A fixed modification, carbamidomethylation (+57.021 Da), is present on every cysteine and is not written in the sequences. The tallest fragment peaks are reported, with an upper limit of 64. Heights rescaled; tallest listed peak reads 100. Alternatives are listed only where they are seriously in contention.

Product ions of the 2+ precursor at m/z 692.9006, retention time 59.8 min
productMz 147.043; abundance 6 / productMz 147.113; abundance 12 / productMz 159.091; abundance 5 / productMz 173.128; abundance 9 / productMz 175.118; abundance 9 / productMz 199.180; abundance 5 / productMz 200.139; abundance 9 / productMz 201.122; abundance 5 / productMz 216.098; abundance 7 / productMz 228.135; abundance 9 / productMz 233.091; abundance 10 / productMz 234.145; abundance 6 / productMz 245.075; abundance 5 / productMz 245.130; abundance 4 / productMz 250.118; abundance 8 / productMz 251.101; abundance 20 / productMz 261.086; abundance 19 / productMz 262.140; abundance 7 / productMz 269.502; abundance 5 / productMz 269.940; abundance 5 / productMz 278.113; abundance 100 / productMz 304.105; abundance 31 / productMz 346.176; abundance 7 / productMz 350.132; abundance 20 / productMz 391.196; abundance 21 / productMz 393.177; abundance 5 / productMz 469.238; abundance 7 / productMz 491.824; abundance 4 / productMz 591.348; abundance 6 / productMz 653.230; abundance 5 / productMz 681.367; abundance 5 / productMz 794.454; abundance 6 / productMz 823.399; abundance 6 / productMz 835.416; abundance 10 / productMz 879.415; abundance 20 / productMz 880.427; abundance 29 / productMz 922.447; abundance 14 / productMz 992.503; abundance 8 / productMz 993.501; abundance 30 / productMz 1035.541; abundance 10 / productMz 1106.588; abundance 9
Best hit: RLAPDQIPFISK (prob. 0.90)
Mods: none | Molecular formula: C64H105N17O17 | Theoretical neutral mass: 1383.7874 Da | Matched intensity: 7% | Bond coverage: 4 of 11 | Taxon: Bos taurus | Measured neutral mass: 1383.787 Da | Order not fixed by the main ion series: R1-Q6, P8-I10
Fragment annotation:
productMz 147.043; abundance 6; id ? / productMz 147.113; abundance 12; id y1 / productMz 159.091; abundance 5; id ? / productMz 173.128; abundance 9; id ? / productMz 175.118; abundance 9; id ? / productMz 199.180; abundance 5; id ? / productMz 200.139; abundance 9; id ? / productMz 201.122; abundance 5; id ? / productMz 216.098; abundance 7; id ? / productMz 228.135; abundance 9; id ? / productMz 233.091; abundance 10; id ? / productMz 234.145; abundance 6; id y2 / productMz 245.075; abundance 5; id ? / productMz 245.130; abundance 4; id ? / productMz 250.118; abundance 8; id ? / productMz 251.101; abundance 20; id ? / productMz 261.086; abundance 19; id ? / productMz 262.140; abundance 7; id ? / productMz 269.502; abundance 5; id ? / productMz 269.940; abundance 5; id ? / productMz 278.113; abundance 100; id ? / productMz 304.105; abundance 31; id ? / productMz 346.176; abundance 7; id ? / productMz 350.132; abundance 20; id ? / productMz 391.196; abundance 21; id ? / productMz 393.177; abundance 5; id ? / productMz 469.238; abundance 7; id ? / productMz 491.824; abundance 4; id ? / productMz 591.348; abundance 6; id y5 / productMz 653.230; abundance 5; id ? / productMz 681.367; abundance 5; id b6 / productMz 794.454; abundance 6; id b7 / productMz 823.399; abundance 6; id ? / productMz 835.416; abundance 10; id ? / productMz 879.415; abundance 20; id ? / productMz 880.427; abundance 29; id ? / productMz 922.447; abundance 14; id ? / productMz 992.503; abundance 8; id ? / productMz 993.501; abundance 30; id ? / productMz 1035.541; abundance 10; id ? / productMz 1106.588; abundance 9; id ?
Probable second peptide in the scan: DYALSPEDYALK, 2+, precursor 692.83. Ions: b3 350.132, y7 835.416, y8 922.447, y9 1035.541

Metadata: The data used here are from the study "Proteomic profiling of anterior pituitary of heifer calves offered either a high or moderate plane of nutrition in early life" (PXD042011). This sample is of Bos taurus origin. The peptides result from digestion with trypsin. Acquisition: HCD on Q Exactive HF.